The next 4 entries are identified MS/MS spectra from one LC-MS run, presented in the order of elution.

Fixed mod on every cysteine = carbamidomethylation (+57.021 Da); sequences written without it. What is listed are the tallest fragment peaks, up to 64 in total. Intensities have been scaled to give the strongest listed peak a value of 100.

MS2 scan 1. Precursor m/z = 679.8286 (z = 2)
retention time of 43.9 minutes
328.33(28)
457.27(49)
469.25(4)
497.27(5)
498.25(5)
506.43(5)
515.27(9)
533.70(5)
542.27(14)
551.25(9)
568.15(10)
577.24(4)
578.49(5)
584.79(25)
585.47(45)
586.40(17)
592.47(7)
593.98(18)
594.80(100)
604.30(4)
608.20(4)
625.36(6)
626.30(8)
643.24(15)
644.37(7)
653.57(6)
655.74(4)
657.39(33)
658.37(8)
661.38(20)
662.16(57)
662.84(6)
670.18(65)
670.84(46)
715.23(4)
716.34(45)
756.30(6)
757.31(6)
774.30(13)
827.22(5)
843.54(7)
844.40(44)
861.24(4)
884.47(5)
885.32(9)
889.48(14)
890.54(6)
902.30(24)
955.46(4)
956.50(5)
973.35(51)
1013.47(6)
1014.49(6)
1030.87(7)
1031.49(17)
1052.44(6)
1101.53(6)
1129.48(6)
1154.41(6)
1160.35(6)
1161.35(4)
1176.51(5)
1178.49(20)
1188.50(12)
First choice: GISQEQMQEFR(+6.02) (prob. 0.99)
PTMs: a heavy SILAC label on R11
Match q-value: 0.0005
From protein: Alpha-actinin-4 (Actn4, P57780)
Neutral mass: 1357.643 Da
Identified fragments:
| m/z | ion |
|---|---|
| 328.33 | y2 |
| 457.27 | y3 |
| 497.27 | b5-H2O |
| 498.25 | b5-NH3 |
| 515.27 | b5 |
| 542.27 | y8-H2O^2 |
| 551.25 | y8^2 |
| 585.47 | y4 |
| 586.40 | y4 13C |
| 594.80 | y9^2 |
| 625.36 | b6-H2O |
| 626.30 | b6-NH3 |
| 643.24 | b6 |
| 644.37 | b6 13C |
| 670.84 | prec-H2O^2 |
| 716.34 | y5 |
| 756.30 | b7-H2O |
| 757.31 | b7-NH3 |
| 774.30 | b7 |
| 844.40 | y6 |
| 884.47 | b8-H2O |
| 885.32 | b8-NH3 |
| 902.30 | b8 |
| 955.46 | y7-H2O |
| 956.50 | y7-NH3 |
| 973.35 | y7 |
| 1013.47 | b9-H2O |
| 1031.49 | b9 |
| 1101.53 | y8 |
| 1178.49 | b10 |
| 1188.50 | y9 |

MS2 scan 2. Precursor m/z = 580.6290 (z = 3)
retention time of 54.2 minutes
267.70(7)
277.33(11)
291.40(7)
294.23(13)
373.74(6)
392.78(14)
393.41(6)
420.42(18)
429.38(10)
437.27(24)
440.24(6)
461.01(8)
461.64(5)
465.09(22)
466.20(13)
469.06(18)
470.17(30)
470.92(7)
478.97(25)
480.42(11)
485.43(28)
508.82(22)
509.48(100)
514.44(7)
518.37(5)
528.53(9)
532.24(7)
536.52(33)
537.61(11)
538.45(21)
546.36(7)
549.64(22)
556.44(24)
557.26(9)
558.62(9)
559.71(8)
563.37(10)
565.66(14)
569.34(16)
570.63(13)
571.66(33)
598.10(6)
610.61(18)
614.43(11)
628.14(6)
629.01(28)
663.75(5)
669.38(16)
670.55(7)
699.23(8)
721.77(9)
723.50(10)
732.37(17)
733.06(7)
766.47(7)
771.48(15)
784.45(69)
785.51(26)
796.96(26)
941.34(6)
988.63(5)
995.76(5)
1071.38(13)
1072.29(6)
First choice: FEEHVQSVDIAAFNK(+6.02) (prob. 0.99)
PTMs: a heavy SILAC label on K15
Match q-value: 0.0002
From protein: Elongation factor 1-delta (Eef1d, A0A0R4J1E2)
Neutral mass: 1738.865 Da
Identified fragments:
| m/z | ion |
|---|---|
| 277.33 | b2 |
| 392.78 | y7^2 |
| 420.42 | b7-H2O^2 |
| 429.38 | b7^2 |
| 478.97 | b8^2 |
| 485.43 | y4 |
| 536.52 | b9^2 |
| 538.45 | y5-H2O |
| 556.44 | y5 |
| 557.26 | y5 13C |
| 669.38 | y6 |
| 670.55 | y6 13C |
| 732.37 | y13^2 |
| 766.47 | y7-H2O |
| 784.45 | y7 |
| 785.51 | y7 13C |
| 796.96 | y14^2 |
| 1071.38 | b9 |
| 1072.29 | b9 13C |

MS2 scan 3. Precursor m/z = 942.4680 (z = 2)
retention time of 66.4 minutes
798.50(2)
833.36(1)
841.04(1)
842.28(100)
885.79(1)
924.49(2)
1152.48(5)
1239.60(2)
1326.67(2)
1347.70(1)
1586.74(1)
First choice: LSPPYSSPQEFAQDVGR(+6.02) (prob. 0.90)
PTMs: a heavy SILAC label on R17
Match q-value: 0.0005
From protein: Transcription intermediary factor 1-beta (Trim28, Q62318)
Neutral mass: 1882.921 Da
Identified fragments:
| m/z | ion |
|---|---|
| 798.50 | y7 |
| 842.28 | y15^2 |
| 1152.48 | y10 |
| 1239.60 | y11 |
| 1326.67 | y12 |

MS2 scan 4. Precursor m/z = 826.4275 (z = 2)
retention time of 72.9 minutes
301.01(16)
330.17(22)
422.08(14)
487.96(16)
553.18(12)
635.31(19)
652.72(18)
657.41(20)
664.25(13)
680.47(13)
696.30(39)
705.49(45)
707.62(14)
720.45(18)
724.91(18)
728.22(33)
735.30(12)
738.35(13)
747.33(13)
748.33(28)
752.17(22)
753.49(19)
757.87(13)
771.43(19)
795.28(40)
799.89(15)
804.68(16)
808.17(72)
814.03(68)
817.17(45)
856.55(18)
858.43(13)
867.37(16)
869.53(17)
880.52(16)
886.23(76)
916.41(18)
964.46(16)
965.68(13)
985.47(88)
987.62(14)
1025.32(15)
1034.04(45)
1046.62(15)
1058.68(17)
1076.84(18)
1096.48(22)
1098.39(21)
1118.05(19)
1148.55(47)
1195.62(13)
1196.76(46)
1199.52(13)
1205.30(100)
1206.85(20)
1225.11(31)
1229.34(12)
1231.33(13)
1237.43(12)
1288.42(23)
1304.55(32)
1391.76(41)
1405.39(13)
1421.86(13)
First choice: FISVGYVDNTEFVR(+6.02) (prob. 0.99)
PTMs: a heavy SILAC label on R14
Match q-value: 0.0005
Neutral mass: 1650.840 Da
Identified fragments:
| m/z | ion |
|---|---|
| 330.17 | b3-H2O |
| 652.72 | y11^2 |
| 657.41 | y5 |
| 696.30 | y12^2 |
| 748.33 | b7-H2O |
| 771.43 | y6 |
| 817.17 | prec-H2O^2 |
| 886.23 | y7 |
| 985.47 | y8 |
| 1096.48 | b10 |
| 1148.55 | y9 |
| 1205.30 | y10 |
| 1304.55 | y11 |
| 1391.76 | y12 |

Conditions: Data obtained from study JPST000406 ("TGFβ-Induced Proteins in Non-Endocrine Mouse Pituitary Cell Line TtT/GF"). Species of origin: Mus musculus. The sample: strain: TtT/GF; material: cultured cells; silac mix: vehicle (light) and SB431542 TGFβ receptor I inhibitor (heavy); fraction: fraction 4. Digestion enzyme: trypsin. Instrument of acquisition: LTQ Orbitrap. MS2 resolution: low (0.5 m/z tolerance).